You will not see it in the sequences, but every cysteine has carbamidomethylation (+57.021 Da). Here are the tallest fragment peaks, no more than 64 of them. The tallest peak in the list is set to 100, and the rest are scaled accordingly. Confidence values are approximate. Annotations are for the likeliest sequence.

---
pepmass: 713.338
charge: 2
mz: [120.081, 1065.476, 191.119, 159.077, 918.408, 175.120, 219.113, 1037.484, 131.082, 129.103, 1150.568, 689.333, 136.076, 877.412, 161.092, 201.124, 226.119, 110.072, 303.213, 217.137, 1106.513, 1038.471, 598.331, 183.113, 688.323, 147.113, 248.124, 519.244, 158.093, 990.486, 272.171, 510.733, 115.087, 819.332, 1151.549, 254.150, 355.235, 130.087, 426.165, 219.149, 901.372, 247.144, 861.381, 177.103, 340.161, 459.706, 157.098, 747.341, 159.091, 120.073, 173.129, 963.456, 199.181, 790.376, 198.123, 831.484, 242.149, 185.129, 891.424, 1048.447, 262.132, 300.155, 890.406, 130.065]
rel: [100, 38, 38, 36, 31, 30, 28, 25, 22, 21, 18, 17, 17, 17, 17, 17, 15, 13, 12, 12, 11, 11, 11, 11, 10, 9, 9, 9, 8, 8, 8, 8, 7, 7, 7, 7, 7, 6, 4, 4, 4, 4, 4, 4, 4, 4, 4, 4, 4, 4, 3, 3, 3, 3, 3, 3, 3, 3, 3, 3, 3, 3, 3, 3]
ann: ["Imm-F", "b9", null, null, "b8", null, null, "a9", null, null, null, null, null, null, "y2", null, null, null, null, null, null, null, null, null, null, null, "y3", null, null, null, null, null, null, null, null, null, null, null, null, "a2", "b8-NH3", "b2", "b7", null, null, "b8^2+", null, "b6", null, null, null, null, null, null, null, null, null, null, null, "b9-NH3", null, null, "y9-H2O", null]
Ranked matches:
- VFDRDNNGFISAA - 99%
Chemical formula: C62H92N18O21
Calculated mass: 1424.6684 Da
Intensity explained: 32%
Organism: Neurospora crassa
Order not shown by the fragments: V1-F2, D3-N6

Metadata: Taxonomy: Neurospora crassa. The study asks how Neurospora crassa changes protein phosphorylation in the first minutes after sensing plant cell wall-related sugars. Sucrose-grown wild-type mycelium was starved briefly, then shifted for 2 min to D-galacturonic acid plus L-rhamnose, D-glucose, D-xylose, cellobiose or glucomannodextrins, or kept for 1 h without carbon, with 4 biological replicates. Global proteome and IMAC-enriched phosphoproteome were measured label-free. Experimental condition: strain: FGSC 2489; genotype: wild type; medium: Vogel's salts, pre-grown on 2% sucrose; treatment: D-xylose; dose: 2 mM; time: 2 minute. Enzyme used for proteolysis: trypsin. These spectra were measured on Q Exactive.